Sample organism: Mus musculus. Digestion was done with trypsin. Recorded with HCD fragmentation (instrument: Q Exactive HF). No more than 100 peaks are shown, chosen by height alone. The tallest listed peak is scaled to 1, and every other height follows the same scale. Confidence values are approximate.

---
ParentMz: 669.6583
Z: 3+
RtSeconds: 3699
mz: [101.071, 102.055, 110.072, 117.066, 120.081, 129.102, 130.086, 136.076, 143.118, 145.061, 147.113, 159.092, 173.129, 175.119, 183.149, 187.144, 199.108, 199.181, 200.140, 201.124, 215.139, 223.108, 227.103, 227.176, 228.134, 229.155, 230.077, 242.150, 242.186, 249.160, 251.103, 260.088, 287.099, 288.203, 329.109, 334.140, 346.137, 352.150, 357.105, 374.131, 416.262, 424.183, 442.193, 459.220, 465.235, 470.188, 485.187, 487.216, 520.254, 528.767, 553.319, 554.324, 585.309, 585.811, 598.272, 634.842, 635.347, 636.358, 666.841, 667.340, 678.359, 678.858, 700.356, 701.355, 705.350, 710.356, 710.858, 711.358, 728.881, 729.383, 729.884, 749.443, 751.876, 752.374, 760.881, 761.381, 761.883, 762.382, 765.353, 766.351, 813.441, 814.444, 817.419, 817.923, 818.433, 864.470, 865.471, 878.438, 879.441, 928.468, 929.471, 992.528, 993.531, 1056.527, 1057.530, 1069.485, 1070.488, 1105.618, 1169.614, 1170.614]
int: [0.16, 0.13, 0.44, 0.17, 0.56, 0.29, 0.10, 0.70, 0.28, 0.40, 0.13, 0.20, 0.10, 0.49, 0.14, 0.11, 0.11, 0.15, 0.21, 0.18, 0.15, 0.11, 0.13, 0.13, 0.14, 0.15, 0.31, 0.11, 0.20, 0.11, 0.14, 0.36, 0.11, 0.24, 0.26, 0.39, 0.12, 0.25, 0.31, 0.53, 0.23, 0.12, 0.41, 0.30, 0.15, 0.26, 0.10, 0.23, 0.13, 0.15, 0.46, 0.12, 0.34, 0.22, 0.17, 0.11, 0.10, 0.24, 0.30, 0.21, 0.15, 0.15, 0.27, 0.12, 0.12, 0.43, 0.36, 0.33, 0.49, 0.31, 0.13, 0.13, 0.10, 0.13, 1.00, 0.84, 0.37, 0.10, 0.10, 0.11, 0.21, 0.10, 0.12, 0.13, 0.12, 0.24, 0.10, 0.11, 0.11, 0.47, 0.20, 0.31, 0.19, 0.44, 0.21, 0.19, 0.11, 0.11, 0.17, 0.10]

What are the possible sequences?
SGDNITSYLQDIM(ox)HQIR
Reliability: 99%
Could also be: none close

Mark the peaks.
175.119 y1, 288.203 y2, 416.262 y3, 553.319 y4, 700.356 y5, 813.441 y6, 928.468 y7, 1056.527 y8, 528.767 y8++, 1169.614 y9, 585.309 y9++, 666.841 y10++, 710.356 y11++, 760.881 y12++, 817.419 y13++, 145.061 b2, 260.088 b3, 374.131 b4, 487.216 b5, 636.358 y5-CH4SO, 749.443 y6-CH4SO, 864.470 y7-CH4SO, 992.528 y8-CH4SO, 520.254 y8-NH3++, 1105.618 y9-CH4SO, 634.842 y10-CH4SO++, 678.359 y11-CH4SO++, 728.881 y12-CH4SO++, 751.876 y12-H2O++, 752.374 y12-NH3++, 357.105 b4-NH3, 470.188 b5-NH3, 117.066 a2, 346.137 a4, 459.220 a5, 187.144 internal-IT-CO, 200.140 internal-NI-CO, 215.139 internal-IT, 223.108 internal-SY-CO, 228.134 internal-NI, 230.077 internal-DN, 242.150 internal-LQ, 251.103 internal-SY, 287.099 internal-GDN, 334.140 internal-TSY-H2O, 352.150 internal-TSY, 465.235 internal-ITSY, 101.071 Imm-Q, 110.072 Imm-H, 136.076 Imm-Y, 554.324 y4 iso1, 585.811 y9++ iso1, 635.347 y10-CH4SO++ iso1, 667.340 y10++ iso1, 678.858 y11-CH4SO++ iso1, 701.355 y5 iso1, 710.858 y11++ iso1, 711.358 y11++ iso2, 729.383 y12-CH4SO++ iso1, 729.884 y12-CH4SO++ iso2, 761.381 y12++ iso1, 761.883 y12++ iso2, 762.382 y12++ iso3, 814.444 y6 iso1, 817.923 y13++ iso1, 865.471 y7-CH4SO iso1, 929.471 y7 iso1, 993.531 y8-CH4SO iso1, 1057.530 y8 iso1, 1170.614 y9 iso1

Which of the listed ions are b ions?
b2, b3, b4 and b5.

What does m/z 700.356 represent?
The peak at m/z 700.356 is assigned to y5, which represents the last 5 residues (MHQIR), charge 1+.